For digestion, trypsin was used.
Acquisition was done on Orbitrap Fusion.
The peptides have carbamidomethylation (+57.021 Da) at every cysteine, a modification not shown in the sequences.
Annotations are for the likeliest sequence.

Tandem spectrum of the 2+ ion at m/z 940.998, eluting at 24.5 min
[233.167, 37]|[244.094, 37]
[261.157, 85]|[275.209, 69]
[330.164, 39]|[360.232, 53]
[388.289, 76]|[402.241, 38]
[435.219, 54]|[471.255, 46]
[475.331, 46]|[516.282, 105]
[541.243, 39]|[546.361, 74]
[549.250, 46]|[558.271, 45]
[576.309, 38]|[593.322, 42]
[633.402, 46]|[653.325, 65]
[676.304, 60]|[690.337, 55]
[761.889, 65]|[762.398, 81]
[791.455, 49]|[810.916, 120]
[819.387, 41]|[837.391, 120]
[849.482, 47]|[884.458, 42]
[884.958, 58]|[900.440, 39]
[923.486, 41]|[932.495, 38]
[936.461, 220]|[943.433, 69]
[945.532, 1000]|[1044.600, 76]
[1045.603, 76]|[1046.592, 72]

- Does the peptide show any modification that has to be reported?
  No modifications to list.

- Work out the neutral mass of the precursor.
  1879.981 Da; that is (m/z − 1.00728) times 2.

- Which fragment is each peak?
  275.21 y2
388.29 y3
475.33 y4
546.36 y5
633.40 y6
791.46 y8
945.53 y10
1044.60 y11
810.92 y17^2
884.46 y18^2
261.16 b2
360.23 b3
837.39 b8
936.46 b9
516.28 b5-H2O
690.34 b7-H2O
819.39 b8-H2O
233.17 a2
932.50 parent-NH3^2
884.96 y18^2+i
1045.60 y11+i

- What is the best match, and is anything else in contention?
  LFVSSSSEVPGSASASIKK
Chance of being right: 99%

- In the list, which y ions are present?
  y2, y3, y4, y5, y6, y8, y10, y11, y17 and y18.